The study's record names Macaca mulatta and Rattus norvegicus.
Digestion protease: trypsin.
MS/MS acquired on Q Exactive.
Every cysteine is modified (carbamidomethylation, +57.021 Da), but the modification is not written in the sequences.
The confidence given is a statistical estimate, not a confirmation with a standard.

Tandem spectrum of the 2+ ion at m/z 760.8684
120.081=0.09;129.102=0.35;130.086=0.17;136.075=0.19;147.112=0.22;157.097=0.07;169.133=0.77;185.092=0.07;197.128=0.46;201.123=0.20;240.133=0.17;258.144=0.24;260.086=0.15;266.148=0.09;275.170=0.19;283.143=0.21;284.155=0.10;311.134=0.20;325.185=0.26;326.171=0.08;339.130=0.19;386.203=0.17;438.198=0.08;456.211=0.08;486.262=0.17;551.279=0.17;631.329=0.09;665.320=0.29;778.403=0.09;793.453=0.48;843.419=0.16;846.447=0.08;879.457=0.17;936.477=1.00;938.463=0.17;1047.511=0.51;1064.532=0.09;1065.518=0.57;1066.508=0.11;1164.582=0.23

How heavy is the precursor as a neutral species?
From (m/z − 1.00728) × 2 we get 1519.722 Da.

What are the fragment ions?
147.11 is y1 | 275.17 is y2 | 551.28 is y4 | 665.32 is y5 | 778.40 is y6 | 879.46 is y7 | 936.48 is y8 | 1065.52 is y9 | 1164.58 is y10 | 631.33 is y11^2 | 260.09 is b3 | 456.21 is b5 | 129.10 is y1-18 | 130.09 is y1-17 | 258.14 is y2-17 | 386.20 is y3-18 | 1047.51 is y9-18 | 339.13 is b4-18 | 438.20 is b5-18 | 157.10 is int SP-28 | 169.13 is int PV-28 | 185.09 is int SP | 197.13 is int PV | 326.17 is int PVQ[Deamidated] | 120.08 is imm. F

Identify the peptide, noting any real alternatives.
GDSPVQ[Deamidated]GTINFEQK
Estimated confidence: 0.98

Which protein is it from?
Superoxide dismutase [Cu-Zn] (SOD1, Q8HXQ0, Macaca mulatta), residues 11 to 24.

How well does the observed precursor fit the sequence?
Calculation gives m/z 760.8650, hence an error of +4.5 ppm.

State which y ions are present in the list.
y1, y2, y4, y5, y6, y7, y8, y9, y10 and y11.